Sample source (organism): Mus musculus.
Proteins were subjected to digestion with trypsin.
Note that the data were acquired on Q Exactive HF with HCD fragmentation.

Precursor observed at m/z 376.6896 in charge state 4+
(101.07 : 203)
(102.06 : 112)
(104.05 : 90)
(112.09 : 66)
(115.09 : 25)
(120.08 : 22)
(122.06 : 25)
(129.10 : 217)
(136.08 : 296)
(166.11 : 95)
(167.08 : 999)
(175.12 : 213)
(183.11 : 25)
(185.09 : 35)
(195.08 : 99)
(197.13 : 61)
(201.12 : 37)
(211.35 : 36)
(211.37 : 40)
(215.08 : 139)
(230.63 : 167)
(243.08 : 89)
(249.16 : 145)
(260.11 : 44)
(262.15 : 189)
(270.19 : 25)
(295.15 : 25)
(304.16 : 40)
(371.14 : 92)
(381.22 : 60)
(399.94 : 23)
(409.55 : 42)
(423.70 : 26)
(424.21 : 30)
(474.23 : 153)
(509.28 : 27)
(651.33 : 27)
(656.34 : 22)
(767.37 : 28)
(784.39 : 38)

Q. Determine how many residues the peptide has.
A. Residue count: 11.

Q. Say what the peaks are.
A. 175.12 (y1 +R) | 166.11 (y2++ +R) | 230.63 (y3++ +E) | 295.15 (y4++ +E) | 423.70 (y6++ +QE) | 243.08 (b2-H2O) | 371.14 (b3-H2O) | 102.06 (a1) | 101.07 (immonium Q) | 104.05 (immonium M) | 112.09 (immonium R-NH3)

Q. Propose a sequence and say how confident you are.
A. EMQLRQEEERR
Chance of being right: 99%

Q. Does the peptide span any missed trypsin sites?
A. Yes, 2: after R5 and R10.

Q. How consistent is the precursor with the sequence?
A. The m/z calculates to 376.6888, so the error is +2.2 ppm.

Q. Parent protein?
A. Splicing factor, proline- and glutamine-rich (Sfpq, Q8VIJ6), residues 554 to 564.